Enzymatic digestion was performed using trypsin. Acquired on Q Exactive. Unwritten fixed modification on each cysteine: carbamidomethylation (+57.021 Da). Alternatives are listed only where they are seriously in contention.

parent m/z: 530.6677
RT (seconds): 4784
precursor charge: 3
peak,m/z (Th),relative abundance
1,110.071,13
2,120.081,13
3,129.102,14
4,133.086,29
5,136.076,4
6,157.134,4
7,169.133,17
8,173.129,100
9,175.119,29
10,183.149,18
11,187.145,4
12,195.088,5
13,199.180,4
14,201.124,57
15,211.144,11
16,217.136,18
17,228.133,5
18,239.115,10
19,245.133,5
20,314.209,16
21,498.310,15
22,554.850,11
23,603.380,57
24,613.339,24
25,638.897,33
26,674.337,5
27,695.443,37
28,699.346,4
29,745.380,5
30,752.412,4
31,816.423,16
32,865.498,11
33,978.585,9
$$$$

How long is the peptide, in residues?
15 residues in total.

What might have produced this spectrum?
1. SLLAPLLLRPQAAAR | 99%

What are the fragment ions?
173.129 is a2 | 175.119 is y1 | 183.149 is int(PL-CO) | 201.124 is b2 | 211.144 is int(PL) | 314.209 is b3 | 498.310 is y9 2+ | 554.850 is y10 2+ | 603.380 is y11 2+ | 613.339 is y6 | 638.897 is y12 2+ | 695.443 is y13 2+ | 752.412 is y7-NH3 | 865.498 is y8-NH3 | 978.585 is y9-NH3

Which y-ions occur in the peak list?
y1, y6, y9, y10, y11, y12 and y13.

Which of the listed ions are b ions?
b2 and b3.

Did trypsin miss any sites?
No missed sites.